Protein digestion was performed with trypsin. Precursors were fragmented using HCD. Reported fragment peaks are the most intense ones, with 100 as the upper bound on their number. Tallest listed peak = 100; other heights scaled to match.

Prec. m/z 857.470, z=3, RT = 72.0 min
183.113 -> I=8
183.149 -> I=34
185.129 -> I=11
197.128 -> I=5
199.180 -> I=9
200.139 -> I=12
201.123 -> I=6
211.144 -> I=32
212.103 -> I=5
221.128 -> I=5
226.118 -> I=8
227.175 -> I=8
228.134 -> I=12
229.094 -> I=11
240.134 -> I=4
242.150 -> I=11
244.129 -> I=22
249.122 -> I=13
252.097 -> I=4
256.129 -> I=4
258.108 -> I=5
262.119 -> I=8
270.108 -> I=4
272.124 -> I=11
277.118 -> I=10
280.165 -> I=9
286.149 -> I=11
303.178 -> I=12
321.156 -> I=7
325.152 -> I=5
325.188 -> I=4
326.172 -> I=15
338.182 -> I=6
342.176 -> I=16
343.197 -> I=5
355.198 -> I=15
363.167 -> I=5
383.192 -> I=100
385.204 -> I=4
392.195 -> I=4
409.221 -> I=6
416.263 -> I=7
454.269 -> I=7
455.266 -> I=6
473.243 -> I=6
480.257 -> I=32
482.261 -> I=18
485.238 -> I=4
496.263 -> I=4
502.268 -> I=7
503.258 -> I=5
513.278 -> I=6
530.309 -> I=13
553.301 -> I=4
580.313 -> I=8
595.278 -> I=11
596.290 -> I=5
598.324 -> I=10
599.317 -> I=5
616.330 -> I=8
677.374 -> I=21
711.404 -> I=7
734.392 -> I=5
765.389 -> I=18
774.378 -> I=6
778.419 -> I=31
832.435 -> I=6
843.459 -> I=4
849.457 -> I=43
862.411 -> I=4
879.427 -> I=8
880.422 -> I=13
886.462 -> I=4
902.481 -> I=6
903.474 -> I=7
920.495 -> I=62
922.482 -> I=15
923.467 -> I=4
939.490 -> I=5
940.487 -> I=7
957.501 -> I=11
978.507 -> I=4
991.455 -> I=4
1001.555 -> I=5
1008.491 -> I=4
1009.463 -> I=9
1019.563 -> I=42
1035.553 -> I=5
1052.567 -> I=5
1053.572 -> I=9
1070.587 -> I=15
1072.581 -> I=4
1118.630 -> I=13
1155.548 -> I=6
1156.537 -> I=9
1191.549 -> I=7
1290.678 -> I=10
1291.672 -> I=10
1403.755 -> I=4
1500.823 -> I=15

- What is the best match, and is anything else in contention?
  - LAGTSSVINNLPLD(+57.02)VVAATFNLQR	0.90

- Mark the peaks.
  185.13  b2
226.12  internal AAT-H2O
242.15  b3
244.13  internal AAT
286.15  y2-NH3
303.18  y2
325.19  b4-H2O
342.18  internal INN
343.20  b4
363.17  internal TFN
383.19  internal PLD(+57.02)
416.26  y3
482.26  internal PLD(+57.02)V
503.26  internal FNLQ
513.28  y4-NH3
530.31  y4
598.32  b7-H2O
616.33  b7
677.37  y5
711.40  b8-H2O
778.42  y6
832.44  y7-NH3
843.46  b9
849.46  y7
902.48  y8-H2O
903.47  y8-NH3
920.50  y8
939.49  b10-H2O
957.50  b10
1001.56  y9-H2O
1019.56  y9
1052.57  b11-H2O
1070.59  b11
1118.63  y10
1290.68  y11
1291.67  y11+i
1403.76  y12
1500.82  y13